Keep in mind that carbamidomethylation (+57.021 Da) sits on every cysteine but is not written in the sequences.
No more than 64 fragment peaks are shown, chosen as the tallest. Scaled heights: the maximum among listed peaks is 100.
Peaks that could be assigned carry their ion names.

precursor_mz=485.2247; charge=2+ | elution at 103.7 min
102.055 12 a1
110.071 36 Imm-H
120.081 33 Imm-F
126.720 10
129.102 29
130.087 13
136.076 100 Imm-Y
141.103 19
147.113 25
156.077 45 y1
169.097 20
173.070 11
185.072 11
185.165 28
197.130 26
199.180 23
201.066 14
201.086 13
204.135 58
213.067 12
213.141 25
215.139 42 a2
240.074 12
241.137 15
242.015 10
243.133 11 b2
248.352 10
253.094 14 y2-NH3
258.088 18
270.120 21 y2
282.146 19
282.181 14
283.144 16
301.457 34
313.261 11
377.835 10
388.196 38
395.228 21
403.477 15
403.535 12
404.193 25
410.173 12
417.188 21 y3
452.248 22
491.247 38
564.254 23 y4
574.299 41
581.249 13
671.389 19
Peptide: ELYFFNH
Match confidence: 98%
Modifications: none
Calculated mass: 968.4392 Da
Error: -4.5 ppm
Bond coverage: 5 of 6
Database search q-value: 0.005
Precursor neutral mass: 968.435 Da

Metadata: The origin of the sample is Sus scrofa domesticus. Proteins were cut into peptides with trypsin. Which instrument and fragmentation? Q Exactive HF and HCD.